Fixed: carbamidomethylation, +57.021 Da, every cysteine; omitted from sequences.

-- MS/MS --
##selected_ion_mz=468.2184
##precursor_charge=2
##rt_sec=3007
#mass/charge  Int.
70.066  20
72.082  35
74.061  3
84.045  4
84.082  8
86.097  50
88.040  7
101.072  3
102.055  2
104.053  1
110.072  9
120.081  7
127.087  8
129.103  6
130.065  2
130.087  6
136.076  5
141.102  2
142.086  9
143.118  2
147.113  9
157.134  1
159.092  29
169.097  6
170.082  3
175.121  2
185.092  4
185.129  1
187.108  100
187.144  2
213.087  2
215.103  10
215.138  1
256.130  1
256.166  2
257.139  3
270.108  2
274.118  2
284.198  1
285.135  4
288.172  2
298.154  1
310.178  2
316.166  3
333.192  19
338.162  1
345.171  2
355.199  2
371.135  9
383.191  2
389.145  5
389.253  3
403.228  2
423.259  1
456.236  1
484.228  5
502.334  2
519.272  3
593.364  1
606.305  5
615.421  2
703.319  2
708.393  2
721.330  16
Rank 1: DVDSWWK, probability 99%
Mods: none | Precursor error: +4.0 ppm | Explained intensity: 58% | Bond coverage: 5 of 6 | Order not fixed by the main ion series: D1-V2
Explained peaks: 187.108 (a2) | 72.082 (immonium V) | 159.092 (immonium W) | 333.192 (y2) | 721.330 (y5) | 215.103 (b2) | 147.113 (y1) | 371.135 (internal-DSW-H2O) | 84.082 (immonium K-NH3) | 88.040 (a1) | 130.087 (y1-NH3) | 129.103 (y1-H2O) | 606.305 (y4) | 389.145 (internal-DSW) | 519.272 (y3) | 316.166 (y2-NH3) | 274.118 (internal-SW) | 703.319 (y5-H2O)

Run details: Proteins were proteolysed with trypsin. Fragmentation technique: HCD.